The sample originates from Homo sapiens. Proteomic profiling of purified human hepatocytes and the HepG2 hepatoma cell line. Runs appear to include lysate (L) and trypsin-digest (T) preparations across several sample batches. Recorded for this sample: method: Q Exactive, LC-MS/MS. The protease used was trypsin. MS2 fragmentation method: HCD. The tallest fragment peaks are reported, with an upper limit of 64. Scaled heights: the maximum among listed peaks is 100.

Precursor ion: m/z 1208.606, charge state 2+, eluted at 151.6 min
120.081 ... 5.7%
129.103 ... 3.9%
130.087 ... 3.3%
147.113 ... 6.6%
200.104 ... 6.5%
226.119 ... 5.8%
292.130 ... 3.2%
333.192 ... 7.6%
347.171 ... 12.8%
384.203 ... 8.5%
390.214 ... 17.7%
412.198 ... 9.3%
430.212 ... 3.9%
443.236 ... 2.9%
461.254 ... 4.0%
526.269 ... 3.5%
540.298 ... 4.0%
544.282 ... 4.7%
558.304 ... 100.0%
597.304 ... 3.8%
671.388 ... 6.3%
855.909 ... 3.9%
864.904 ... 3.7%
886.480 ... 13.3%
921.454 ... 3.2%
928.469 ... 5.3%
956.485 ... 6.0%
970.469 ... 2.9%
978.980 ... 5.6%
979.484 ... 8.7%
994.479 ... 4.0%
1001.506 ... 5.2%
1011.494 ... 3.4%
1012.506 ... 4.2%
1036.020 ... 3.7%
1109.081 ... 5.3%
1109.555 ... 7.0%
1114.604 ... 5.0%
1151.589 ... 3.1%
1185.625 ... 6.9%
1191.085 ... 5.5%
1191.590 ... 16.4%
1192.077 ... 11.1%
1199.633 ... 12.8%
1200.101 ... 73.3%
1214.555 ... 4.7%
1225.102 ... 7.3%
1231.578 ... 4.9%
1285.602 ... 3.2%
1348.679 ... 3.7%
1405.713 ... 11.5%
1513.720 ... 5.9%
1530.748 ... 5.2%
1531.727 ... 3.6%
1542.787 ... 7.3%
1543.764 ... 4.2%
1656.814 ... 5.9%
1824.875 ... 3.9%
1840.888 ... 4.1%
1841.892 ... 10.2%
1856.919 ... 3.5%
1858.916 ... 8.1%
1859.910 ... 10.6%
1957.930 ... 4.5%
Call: QAFITAQNHGYALDNTLPAGWK, probability 99%
Mods: none
Elemental formula: C110H162N30O32
Calculated monoisotopic mass: 2415.1971 Da
Matched intensity: 77%
Bond coverage: 18 of 21
Protein's organism: Homo sapiens
Observed mass: 2415.197 Da
Order not fixed by the main ion series: Q1-A2, A6-Q7, N15-T16
Labelled peaks:
120.081 ... 5.7% immonium F
129.103 ... 3.9% y1-H2O
130.087 ... 3.3% y1-NH3
147.113 ... 6.6% y1
200.104 ... 6.5% b2
226.119 ... 5.8% PAG internal
292.130 ... 3.2% GYA internal
333.192 ... 7.6% y2
347.171 ... 12.8% b3
384.203 ... 8.5% unknown
390.214 ... 17.7% y3
412.198 ... 9.3% PAGW internal
430.212 ... 3.9% unknown
443.236 ... 2.9% unknown
461.254 ... 4.0% y4
526.269 ... 3.5% unknown
540.298 ... 4.0% unknown
544.282 ... 4.7% b5-NH3
558.304 ... 100.0% y5
597.304 ... 3.8% unknown
671.388 ... 6.3% y6
855.909 ... 3.9% unknown
864.904 ... 3.7% b16-NH3++
886.480 ... 13.3% y8
921.454 ... 3.2% b17-NH3++
928.469 ... 5.3% y17++
956.485 ... 6.0% unknown
970.469 ... 2.9% y18-NH3++
978.980 ... 5.6% y18++
979.484 ... 8.7% y18++ 13C
994.479 ... 4.0% b9-NH3
1001.506 ... 5.2% y9
1011.494 ... 3.4% b9
1012.506 ... 4.2% b9 13C
1036.020 ... 3.7% unknown
1109.081 ... 5.3% unknown
1109.555 ... 7.0% unknown
1114.604 ... 5.0% y10
1151.589 ... 3.1% unknown
1185.625 ... 6.9% y11
1191.085 ... 5.5% unknown
1191.590 ... 16.4% unknown
1192.077 ... 11.1% unknown
1199.633 ... 12.8% unknown
1200.101 ... 73.3% parent-NH3++
1214.555 ... 4.7% b11-NH3
1225.102 ... 7.3% unknown
1231.578 ... 4.9% b11
1285.602 ... 3.2% b12-NH3
1348.679 ... 3.7% y12
1405.713 ... 11.5% y13
1513.720 ... 5.9% b14-NH3
1530.748 ... 5.2% b14
1531.727 ... 3.6% unknown
1542.787 ... 7.3% y14
1543.764 ... 4.2% unknown
1656.814 ... 5.9% y15
1824.875 ... 3.9% unknown
1840.888 ... 4.1% b17-H2O
1841.892 ... 10.2% b17-NH3
1856.919 ... 3.5% unknown
1858.916 ... 8.1% b17
1859.910 ... 10.6% b17 13C
1957.930 ... 4.5% unknown